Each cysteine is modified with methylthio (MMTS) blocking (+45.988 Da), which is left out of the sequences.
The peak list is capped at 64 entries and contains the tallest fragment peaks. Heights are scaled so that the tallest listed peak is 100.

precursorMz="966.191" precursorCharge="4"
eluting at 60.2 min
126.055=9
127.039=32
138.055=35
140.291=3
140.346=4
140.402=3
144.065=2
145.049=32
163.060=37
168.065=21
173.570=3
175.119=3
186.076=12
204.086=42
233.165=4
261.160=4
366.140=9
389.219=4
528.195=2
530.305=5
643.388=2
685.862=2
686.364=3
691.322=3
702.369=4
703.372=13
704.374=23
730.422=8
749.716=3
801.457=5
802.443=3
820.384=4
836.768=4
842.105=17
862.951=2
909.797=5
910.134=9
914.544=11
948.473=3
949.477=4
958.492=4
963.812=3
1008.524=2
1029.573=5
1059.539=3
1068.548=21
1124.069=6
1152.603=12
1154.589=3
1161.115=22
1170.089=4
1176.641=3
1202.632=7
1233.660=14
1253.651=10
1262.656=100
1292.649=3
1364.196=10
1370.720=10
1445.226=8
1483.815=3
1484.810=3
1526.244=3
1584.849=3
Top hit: LFQPN(+1540.53)HTIHGFDLASINIQR
Confidence in the match: fairly confident, 90%
Molecular formula: C163H257N33O74; Calculated mass: 3860.7362 Da; Intensity explained: 61%; Backbone bonds with an ion: 14 of 19; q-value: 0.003; Protein: Lactoperoxidase (Lpo, Q5SW46); Stretches of unproven order: L1-F2, P4-H6, N17-Q19
Peak identities: y1 +R at 175.119, y4 +NIQ at 530.305, y5 +I at 643.388, y6 +S at 730.422, y7 +A at 801.457, y8 +L at 914.544, y9 +D at 1029.573, y10 +F at 1176.641, y11 +G at 1233.660, y12 +H at 1370.720, y12^2 at 685.862, y13 +I at 1483.815, y14 +T at 1584.849, b2 +LF at 261.160, b3 +Q at 389.219, b11 at 1292.649, y17-NH3^2 at 958.492, a2 at 233.165, ox HexNAc fragment at 138.055, ox HexNAc fragment at 144.065, ox HexNAc-2H2O at 168.065, ox HexNAc-H2O at 186.076, ox HexNAc at 204.086, ox HexHexNAc at 366.140, ox Hex2HexNAc at 528.195, Y1^3 at 842.105, Y2^3 at 909.797, Y3^3 at 963.812, Y0^2 at 1161.115, Y1^2 at 1262.656, Y2^2 at 1364.196, Y3^2 at 1445.226, Y4^2 at 1526.244, y12^2 M+1 at 686.364, Y2^3 M+1 at 910.134, y13 M+1 at 1484.810

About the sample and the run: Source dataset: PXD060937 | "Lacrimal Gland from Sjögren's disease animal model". The biological material was derived from Mus musculus. The sample: material: lacrimal gland; strain: NOR/LtJ (NOD-derived); health: Sjögren's disease model (dry eye); time: 38 weeks of age; extract: urea lysate, S-Trap tryptic digest. The proteins underwent trypsin digestion. Instrument and fragmentation method: Orbitrap Fusion ETD, HCD.